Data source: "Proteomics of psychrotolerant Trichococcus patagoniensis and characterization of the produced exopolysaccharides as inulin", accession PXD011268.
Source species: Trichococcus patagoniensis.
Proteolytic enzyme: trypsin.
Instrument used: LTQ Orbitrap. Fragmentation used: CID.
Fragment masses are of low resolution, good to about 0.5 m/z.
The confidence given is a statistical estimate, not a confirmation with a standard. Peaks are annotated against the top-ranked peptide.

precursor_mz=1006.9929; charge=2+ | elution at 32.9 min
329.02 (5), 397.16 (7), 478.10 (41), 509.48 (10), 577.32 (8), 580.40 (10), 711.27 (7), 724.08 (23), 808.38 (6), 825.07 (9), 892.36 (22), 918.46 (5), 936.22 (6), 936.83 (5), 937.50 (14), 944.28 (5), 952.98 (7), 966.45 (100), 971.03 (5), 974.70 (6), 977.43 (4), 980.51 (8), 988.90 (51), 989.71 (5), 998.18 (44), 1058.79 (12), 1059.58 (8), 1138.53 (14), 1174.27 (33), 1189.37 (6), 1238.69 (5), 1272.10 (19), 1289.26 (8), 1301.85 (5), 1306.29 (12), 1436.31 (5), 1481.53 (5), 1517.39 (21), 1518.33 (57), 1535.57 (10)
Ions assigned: 478.10 [y4], 577.32 [y5 +V], 724.08 [y6 +F], 1174.27 [y10], 892.36 [y16^2], 711.27 [b7], 1289.26 [b12], 1436.31 [b13 +F], 1535.57 [b14 +V], 936.22 [b9-18], 937.50 [b9-17], 1517.39 [b14-18], 998.18 [precursor-18^2]
Plausible peptides:
1. QTPAEALKDGYDFVPM[Oxidation]SK (highly likely)
Formula: C89H137N21O30S; Monoisotopic mass: 2011.9561 Da; Matched intensity: 39%; Cleavages seen: 6 of 17; Species: Trichococcus patagoniensis; Measured neutral mass: 2011.971 Da